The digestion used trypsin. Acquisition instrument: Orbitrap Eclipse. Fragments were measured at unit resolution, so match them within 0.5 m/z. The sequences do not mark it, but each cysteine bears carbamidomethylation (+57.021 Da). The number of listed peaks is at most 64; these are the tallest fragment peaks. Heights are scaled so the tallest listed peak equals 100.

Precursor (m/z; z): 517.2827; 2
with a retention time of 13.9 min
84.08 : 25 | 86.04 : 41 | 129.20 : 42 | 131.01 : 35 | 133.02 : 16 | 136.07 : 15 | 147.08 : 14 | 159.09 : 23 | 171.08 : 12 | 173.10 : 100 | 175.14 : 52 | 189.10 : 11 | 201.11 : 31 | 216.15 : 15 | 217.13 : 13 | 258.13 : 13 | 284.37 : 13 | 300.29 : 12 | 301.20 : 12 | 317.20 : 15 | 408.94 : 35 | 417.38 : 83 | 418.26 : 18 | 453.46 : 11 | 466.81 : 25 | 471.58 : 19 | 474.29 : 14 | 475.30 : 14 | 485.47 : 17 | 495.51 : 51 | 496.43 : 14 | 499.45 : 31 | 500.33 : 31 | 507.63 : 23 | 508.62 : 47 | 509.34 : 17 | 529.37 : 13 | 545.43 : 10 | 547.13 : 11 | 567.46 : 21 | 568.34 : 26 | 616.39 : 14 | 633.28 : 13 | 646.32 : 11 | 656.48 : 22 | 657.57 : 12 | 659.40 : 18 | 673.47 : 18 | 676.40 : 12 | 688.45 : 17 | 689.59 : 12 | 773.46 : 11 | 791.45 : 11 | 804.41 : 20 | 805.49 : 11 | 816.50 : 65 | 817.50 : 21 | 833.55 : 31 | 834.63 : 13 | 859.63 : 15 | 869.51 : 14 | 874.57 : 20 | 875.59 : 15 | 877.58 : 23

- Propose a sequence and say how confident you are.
  TVCGVVSRR
Match confidence: high, 99%

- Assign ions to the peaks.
  173.10 a_2; 417.38 y_7^2+; 175.14 y_1; 508.62 precursor-H2O^2+; 833.55 y_7; 201.11 b_2; 466.81 y_8^2+; 673.47 y_6; 859.63 b_8; 616.39 y_5 or b_6; 834.63 y_7 13C

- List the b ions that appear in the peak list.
  b2 and b8.

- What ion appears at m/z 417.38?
  Peak m/z 417.38 -> y_7^2+: the last 7 residues (CGVVSRR), charge 2+.

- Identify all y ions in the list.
  y1, y6, y7 and y8.